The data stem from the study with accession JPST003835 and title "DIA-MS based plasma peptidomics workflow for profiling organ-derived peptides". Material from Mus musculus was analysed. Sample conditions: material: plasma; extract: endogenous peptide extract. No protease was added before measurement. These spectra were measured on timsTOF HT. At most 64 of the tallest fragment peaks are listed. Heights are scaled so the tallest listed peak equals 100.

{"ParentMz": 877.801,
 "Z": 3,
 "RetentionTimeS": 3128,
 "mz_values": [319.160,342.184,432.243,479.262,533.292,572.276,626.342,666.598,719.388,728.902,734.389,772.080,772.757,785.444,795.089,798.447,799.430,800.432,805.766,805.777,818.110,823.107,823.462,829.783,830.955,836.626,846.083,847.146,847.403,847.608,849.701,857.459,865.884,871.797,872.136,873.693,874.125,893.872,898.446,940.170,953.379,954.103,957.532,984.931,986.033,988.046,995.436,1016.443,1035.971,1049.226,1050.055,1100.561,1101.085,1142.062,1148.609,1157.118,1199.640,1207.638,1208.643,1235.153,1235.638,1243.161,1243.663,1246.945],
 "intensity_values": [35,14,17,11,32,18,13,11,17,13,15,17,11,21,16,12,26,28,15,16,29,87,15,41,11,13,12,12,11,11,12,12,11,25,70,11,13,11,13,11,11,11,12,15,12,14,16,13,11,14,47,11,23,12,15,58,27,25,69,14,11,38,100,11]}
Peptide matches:
#1 PMLETLKTQVQSVIDKASETLTAQ (90%)
Elemental formula: C113H195N29O40S | Theoretical neutral mass: 2630.3837 Da | Explained intensity: 38% | Organism: Mus musculus | Observed mass: 2630.381 Da | Residues the ladder does not order: P1-L3, E4-T5, L6-E19
Peaks accounted for: b23++ 13C (1243.663) | precursor-H2O+++ 13C (872.136) | b21++ (1157.118) | b19++ (1050.055) | b23++ (1243.161) | y3 (319.160) | y5 (533.292) | precursor-H2O+++ (871.797) | b22++ (1207.638) | b5 (572.276) | b13-H2O++ (719.388) | y4 (432.243) | b21-NH3++ (1148.609) | b3 (342.184) | b11-H2O++ (626.342)